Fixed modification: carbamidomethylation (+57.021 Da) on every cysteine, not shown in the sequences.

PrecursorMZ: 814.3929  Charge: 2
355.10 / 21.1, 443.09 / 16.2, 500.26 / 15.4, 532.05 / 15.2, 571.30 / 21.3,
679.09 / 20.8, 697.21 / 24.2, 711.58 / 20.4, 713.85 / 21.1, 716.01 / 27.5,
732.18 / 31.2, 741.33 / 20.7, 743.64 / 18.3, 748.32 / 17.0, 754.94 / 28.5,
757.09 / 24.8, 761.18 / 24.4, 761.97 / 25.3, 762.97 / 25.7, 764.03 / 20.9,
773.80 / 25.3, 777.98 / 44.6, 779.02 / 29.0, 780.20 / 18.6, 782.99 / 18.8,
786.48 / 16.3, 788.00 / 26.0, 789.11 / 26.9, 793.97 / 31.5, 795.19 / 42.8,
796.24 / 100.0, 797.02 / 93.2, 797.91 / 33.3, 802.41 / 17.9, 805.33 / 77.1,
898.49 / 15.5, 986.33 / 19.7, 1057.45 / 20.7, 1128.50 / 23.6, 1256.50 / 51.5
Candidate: [+42.0106]-ADVDVDTEVAAGAQPK
Confidence: 90%
Close rivals: none in contention
Chemical formula: C68H110N18O28
Theoretical neutral mass: 1626.7737 Da
Share of listed intensity explained: 25%
Bond coverage: 5 of 15
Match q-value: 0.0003
Stretches of unproven order: A1-E8, G12-A13, Q14-K16
Labelled peaks:
355.10 / 21.1 <y3-NH3+>, 443.09 / 16.2 <b4+ or y4+>, 500.26 / 15.4 <y5+>, 532.05 / 15.2 <?>, 571.30 / 21.3 <y6+>,
679.09 / 20.8 <?>, 697.21 / 24.2 <?>, 711.58 / 20.4 <?>, 713.85 / 21.1 <?>, 716.01 / 27.5 <?>,
732.18 / 31.2 <?>, 741.33 / 20.7 <y8+>, 743.64 / 18.3 <?>, 748.32 / 17.0 <?>, 754.94 / 28.5 <?>,
757.09 / 24.8 <?>, 761.18 / 24.4 <?>, 761.97 / 25.3 <?>, 762.97 / 25.7 <?>, 764.03 / 20.9 <?>,
773.80 / 25.3 <?>, 777.98 / 44.6 <?>, 779.02 / 29.0 <?>, 780.20 / 18.6 <?>, 782.99 / 18.8 <?>,
786.48 / 16.3 <?>, 788.00 / 26.0 <?>, 789.11 / 26.9 <?>, 793.97 / 31.5 <?>, 795.19 / 42.8 <?>,
796.24 / 100.0 <?>, 797.02 / 93.2 <?>, 797.91 / 33.3 <?>, 802.41 / 17.9 <?>, 805.33 / 77.1 <p-H2O++>,
898.49 / 15.5 <?>, 986.33 / 19.7 <b9+>, 1057.45 / 20.7 <b10+>, 1128.50 / 23.6 <b11+>, 1256.50 / 51.5 <b13+>

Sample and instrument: Proteins were digested with trypsin. MS/MS fragmentation: CID. MS2 resolution: low (0.5 m/z tolerance).